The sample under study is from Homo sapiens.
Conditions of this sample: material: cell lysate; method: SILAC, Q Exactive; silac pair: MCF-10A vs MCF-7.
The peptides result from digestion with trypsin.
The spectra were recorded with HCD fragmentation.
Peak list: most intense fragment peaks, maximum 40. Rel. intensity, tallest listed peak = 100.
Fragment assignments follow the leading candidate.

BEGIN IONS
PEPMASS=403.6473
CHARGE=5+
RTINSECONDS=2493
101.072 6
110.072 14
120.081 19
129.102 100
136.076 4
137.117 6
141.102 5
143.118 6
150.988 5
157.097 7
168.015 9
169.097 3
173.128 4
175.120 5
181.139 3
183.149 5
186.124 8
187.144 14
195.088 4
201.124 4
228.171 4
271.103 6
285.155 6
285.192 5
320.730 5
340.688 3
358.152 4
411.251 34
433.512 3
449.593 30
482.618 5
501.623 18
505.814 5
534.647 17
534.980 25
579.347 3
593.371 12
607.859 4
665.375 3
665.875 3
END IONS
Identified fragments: y1 = 175.120, y11+++ = 411.251, y12+++ = 449.593, y13+++ = 482.618, y14+++ = 501.623, y15+++ = 534.647, b2 = 186.124, b3 = 285.192, y9-NH3++ = 505.814, y10-NH3++ = 579.347, y11-NH3++ = 607.859, y12-NH3++ = 665.375, b2-NH3 = 169.097, imm F = 120.081, y15+++ isotope = 534.980, y12-NH3++ isotope = 665.875
Possible peptides:
1) GKVKVGVN(+0.98)GFGRIGRLVTR	very likely
PTMs: deamidation on N8; Formula: C89H156N30O23; Theoretical neutral mass: 2013.1960 Da; Precursor mass error: +2.1 ppm; Explained intensity: 44%; Bond coverage: 8 of 18; Protein's organism: Homo sapiens; Measured neutral mass: 2013.200 Da; Residues the ladder does not order: G1-K2, G9-T18